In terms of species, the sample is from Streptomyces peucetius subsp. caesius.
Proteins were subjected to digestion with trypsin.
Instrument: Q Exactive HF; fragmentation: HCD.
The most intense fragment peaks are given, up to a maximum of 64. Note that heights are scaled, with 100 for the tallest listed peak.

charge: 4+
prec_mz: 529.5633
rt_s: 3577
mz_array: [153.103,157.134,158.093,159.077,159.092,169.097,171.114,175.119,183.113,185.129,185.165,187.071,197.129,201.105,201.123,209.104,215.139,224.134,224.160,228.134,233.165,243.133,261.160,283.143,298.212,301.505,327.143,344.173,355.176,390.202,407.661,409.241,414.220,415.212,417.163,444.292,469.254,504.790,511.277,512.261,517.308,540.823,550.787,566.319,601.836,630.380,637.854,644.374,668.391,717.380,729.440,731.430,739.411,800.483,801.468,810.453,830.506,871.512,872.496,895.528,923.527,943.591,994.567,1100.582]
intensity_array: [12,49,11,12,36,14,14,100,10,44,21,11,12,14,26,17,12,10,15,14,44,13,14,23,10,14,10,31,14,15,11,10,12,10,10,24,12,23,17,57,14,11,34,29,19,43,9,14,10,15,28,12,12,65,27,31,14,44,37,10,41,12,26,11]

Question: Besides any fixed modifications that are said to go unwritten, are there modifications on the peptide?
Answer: The answer is no.

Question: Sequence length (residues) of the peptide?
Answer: Number of residues: 20.

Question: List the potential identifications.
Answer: LALVTRPGDLAHAAVWGLVR (prob. 99%)

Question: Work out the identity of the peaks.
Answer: a2 at 157.134, y1-NH3 at 158.093, immonium W at 159.092, y1 at 175.119, b2 at 185.129, b3 at 298.212, y4 at 444.292, y9++ at 504.790, y5 at 630.380, y18+++ at 644.374, y6 at 729.440, y7 at 800.483, y8 at 871.512, b9 at 923.527